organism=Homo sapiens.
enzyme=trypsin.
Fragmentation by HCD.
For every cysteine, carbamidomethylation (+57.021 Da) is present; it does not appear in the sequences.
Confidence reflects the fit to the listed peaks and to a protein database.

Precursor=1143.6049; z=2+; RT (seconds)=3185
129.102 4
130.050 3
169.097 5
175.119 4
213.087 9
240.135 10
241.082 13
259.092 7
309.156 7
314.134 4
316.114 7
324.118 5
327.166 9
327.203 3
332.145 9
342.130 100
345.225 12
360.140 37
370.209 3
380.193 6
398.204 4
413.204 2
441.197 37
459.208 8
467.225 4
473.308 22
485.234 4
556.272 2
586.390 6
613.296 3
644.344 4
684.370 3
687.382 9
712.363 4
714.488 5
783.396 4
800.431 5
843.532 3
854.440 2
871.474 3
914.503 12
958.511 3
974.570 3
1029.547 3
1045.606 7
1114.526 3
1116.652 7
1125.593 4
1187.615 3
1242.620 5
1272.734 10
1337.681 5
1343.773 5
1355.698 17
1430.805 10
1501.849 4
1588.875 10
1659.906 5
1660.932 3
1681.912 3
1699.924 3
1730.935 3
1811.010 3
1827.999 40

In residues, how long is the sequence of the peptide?
It has 23 residues.

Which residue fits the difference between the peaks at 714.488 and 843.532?
A residue mass of 129.043, that of glutamate (E), matches the observed gap of 129.044.

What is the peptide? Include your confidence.
[+42.0106]-SETVPAASASAGVAAMEKLPTKK
Conf.: 0.99

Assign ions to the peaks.
y1-H2O: 129.102
b1: 130.050
internal PA: 169.097
internal PAA: 240.135
b2-H2O: 241.082
b2: 259.092
internal PAAS: 327.166
internal PTK: 327.203
a3: 332.145
b3-H2O: 342.130
b3: 360.140
internal PAASA: 398.204
b4-H2O: 441.197
b4: 459.208
y4: 473.308
internal PAASAS: 485.234
y5: 586.390
y6: 714.488
y7: 843.532
y19²⁺: 914.503
y8: 974.570
y9: 1045.606
y10: 1116.652
y12: 1272.734
y13: 1343.773
y14: 1430.805
y15: 1501.849
y16: 1588.875
y17: 1659.906
y18: 1730.935
y19: 1827.999

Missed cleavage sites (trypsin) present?
It contains 2, located after K18 and K22.

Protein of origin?
Histone H1t (H1-6, P22492), residues 2 to 24.

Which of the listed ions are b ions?
b1, b2, b3 and b4.

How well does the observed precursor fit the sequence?
The computed m/z is 1143.6041; the error is therefore +0.7 ppm.